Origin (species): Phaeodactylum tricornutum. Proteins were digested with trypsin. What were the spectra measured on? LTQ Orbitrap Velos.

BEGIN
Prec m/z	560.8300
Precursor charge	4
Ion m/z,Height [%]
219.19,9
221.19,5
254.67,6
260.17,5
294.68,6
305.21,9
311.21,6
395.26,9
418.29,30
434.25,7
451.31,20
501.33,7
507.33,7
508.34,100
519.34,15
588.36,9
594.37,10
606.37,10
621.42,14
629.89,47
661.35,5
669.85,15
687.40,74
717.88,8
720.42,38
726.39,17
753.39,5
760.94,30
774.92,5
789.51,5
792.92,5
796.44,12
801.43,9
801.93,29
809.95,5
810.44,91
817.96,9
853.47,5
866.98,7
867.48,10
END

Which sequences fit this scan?
(+304.21)-LTSNFDAERIPAIGK(+304.21)
Estimated confidence: firm, 99%

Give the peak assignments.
[(254.67, "y2^2"), (305.21, "intact tag"), (311.21, "y3^2"), (395.26, "y5^2"), (418.29, "b1"), (451.31, "y1"), (501.33, "b2-H2O"), (508.34, "y2"), (519.34, "b2"), (588.36, "b3-H2O"), (594.37, "y8^2"), (606.37, "b3"), (621.42, "y3"), (629.89, "y9^2"), (669.85, "b9^2"), (687.40, "y10^2"), (717.88, "b10-NH3^2"), (720.42, "b4"), (726.39, "b10^2"), (760.94, "y11^2"), (774.92, "b11^2"), (789.51, "y5"), (801.43, "b12-H2O^2"), (801.93, "b12-NH3^2"), (810.44, "b12^2"), (817.96, "y12^2"), (866.98, "b13^2"), (867.48, "b5")]

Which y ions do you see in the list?
y1, y2, y3, y5, y8, y9, y10, y11 and y12.